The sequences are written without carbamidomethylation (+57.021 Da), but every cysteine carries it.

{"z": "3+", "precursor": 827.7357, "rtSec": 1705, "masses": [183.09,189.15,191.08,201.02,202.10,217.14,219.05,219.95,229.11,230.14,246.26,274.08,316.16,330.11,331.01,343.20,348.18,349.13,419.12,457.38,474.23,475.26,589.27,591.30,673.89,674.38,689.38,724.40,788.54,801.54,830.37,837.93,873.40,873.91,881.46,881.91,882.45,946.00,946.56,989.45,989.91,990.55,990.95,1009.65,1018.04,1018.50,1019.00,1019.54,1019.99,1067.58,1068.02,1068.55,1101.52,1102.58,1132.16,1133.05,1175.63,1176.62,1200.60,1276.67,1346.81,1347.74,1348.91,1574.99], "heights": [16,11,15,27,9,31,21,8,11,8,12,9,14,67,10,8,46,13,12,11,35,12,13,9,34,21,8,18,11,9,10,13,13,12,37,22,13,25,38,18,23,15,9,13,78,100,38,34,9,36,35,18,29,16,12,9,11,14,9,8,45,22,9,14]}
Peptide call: MSEVGSESTQVPYRVIEDGGNVK
Posterior probability: 0.99
Modified residues: none | Formula: C104H169N29O39S | Precursor mass error: -0.0 ppm | Measured neutral mass: 2480.185 Da
Peak annotations:
246.26	y2 +VK
474.23	y5 +GGN
589.27	y6 +D
1346.81	y12
673.89	y12 2+
837.93	y15 2+ +TQV
881.46	y16 2+ +S
946.00	y17 2+ +E
989.91	y18 2+ +S
1018.04	y19 2+ +G
1067.58	y20 2+ +V
1132.16	y21 2+ +E
1175.63	y22 2+ +S
219.05	b2 +MS
348.18	b3 +E
591.30	b6 +VGS
229.11	y2-NH3
343.20	y3-NH3
201.02	b2-H2O
330.11	b3-H2O
689.38	b13-H2O 2+
191.08	a2
419.12	a4
475.26	y5 iso1
1347.74	y12 iso1

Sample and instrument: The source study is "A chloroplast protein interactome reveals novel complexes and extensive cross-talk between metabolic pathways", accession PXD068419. Sample organism: Chlamydomonas reinhardtii. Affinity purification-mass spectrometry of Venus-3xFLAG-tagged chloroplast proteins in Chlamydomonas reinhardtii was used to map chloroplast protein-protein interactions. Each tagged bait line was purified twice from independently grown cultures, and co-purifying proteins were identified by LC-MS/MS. Conditions of this sample: material: cells; genotype: expressing Venus-3xFLAG-tagged chloroplast protein; treatment: anti-FLAG affinity purification; medium: TP medium, air bubbling, 150 umol photons m-2 s-1 light; extract: FLAG pull-down eluate, in-gel tryptic digest. Digestion protease: trypsin. The instrument was Orbitrap Fusion Lumos. Expect fragment mass errors of up to 0.5 m/z.